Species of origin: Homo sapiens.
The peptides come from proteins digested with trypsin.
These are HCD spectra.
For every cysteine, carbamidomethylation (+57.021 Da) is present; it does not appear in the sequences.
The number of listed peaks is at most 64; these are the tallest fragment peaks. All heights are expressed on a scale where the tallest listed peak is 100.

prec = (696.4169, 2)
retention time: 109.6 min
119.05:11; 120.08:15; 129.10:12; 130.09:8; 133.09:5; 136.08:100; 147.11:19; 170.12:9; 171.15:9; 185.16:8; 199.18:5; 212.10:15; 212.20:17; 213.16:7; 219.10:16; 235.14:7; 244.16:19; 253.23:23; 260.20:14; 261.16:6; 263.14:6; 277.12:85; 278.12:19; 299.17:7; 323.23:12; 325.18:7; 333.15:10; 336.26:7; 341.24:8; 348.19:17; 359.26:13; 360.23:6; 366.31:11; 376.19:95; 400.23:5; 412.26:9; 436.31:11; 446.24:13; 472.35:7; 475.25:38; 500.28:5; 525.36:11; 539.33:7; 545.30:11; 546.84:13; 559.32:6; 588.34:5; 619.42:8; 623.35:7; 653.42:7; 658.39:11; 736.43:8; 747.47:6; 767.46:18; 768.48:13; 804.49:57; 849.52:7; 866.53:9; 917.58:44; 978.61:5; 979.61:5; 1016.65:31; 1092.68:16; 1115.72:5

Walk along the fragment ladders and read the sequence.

A precursor at m/z 696.4169 with charge 2+ means a neutral mass of 1390.819 Da.

y fragments, read from the C-terminus, starting with one water and one proton (19.018):
y1 147.11: +128.09 = K
y2 260.20: +113.09 = L/I
y3 359.26: +99.06 = V
y4 472.35: +113.09 = L/I
y5 619.42: +147.07 = F
y6 747.47: +128.05 = Q
y7 804.49: +57.02 = G
y8 917.58: +113.09 = L/I
y9 1016.65: +99.07 = V
y10 1115.72: +99.07 = V
Between the last y ion and the whole peptide (MH+): 276.11 = maybe E + F; order not shown

Reading from the N-terminal end, the b series starts at a proton (1.007):
b2 277.12: +276.11 = maybe E + F; order not shown
b3 376.19: +99.07 = V
b4 475.25: +99.06 = V
b5 588.34: +113.09 = L/I

Sequence with mass gaps: [276.11 Da]VVLGQFLVLK. Leu and Ile weigh the same, so both are written L.

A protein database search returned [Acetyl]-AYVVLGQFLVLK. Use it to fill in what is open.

[Acetyl]-AY weighs 276.111, for the gap of 276.11.
Its calculated mass is 1390.822 Da, and the precursor gives 1390.819.

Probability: 99%
Labelled peaks: 120.08 -> immonium F; 129.10 -> y1-H2O; 130.09 -> y1-NH3; 136.08 -> immonium Y; 147.11 -> y1; 185.16 -> internal VL-CO; 213.16 -> internal VL; 235.14 -> internal YV-CO; 260.20 -> y2; 261.16 -> internal FL; 263.14 -> internal YV; 277.12 -> b2; 299.17 -> internal LGQ; 333.15 -> internal GQF; 348.19 -> a3; 359.26 -> y3; 360.23 -> internal FLV; 376.19 -> b3; 446.24 -> internal LGQF; 472.35 -> y4; 475.25 -> b4; 588.34 -> b5; 619.42 -> y5; 747.47 -> y6; 804.49 -> y7; 917.58 -> y8; 1016.65 -> y9; 1115.72 -> y10